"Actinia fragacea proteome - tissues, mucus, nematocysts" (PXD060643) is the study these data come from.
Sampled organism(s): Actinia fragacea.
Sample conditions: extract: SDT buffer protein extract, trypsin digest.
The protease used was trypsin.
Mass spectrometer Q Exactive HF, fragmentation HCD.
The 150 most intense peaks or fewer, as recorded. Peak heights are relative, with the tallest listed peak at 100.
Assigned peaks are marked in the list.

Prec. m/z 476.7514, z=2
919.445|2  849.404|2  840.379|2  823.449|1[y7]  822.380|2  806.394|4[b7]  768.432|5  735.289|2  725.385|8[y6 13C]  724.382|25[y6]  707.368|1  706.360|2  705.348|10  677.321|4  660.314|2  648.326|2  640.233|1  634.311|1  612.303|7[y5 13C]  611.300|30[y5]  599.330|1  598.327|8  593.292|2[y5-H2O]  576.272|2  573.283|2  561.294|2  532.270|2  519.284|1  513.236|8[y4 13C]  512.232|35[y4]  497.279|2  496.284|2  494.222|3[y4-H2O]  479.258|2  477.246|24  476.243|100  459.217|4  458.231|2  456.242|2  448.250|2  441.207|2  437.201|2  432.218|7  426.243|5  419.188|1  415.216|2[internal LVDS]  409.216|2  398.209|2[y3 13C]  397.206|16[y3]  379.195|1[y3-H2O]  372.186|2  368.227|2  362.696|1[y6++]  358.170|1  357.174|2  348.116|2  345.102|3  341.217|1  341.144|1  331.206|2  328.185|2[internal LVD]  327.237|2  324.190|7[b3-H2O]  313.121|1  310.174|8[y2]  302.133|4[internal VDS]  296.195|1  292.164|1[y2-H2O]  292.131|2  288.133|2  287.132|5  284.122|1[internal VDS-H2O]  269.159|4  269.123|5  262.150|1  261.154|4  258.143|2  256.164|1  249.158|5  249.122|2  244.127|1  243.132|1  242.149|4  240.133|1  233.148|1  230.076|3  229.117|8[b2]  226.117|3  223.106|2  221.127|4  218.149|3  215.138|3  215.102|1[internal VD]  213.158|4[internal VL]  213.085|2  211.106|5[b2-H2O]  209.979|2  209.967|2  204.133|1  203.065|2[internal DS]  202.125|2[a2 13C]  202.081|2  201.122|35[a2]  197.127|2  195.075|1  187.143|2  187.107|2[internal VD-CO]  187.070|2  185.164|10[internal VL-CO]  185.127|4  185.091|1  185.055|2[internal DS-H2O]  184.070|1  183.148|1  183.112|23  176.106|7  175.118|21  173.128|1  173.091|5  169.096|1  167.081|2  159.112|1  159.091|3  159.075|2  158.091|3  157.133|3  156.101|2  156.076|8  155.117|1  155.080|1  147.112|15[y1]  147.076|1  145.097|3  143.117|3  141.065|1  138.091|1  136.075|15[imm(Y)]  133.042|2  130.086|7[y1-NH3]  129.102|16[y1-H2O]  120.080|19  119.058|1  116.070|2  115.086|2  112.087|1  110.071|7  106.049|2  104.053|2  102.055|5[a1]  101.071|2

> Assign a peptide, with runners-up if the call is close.
EVLVDSYK, very strong, 99%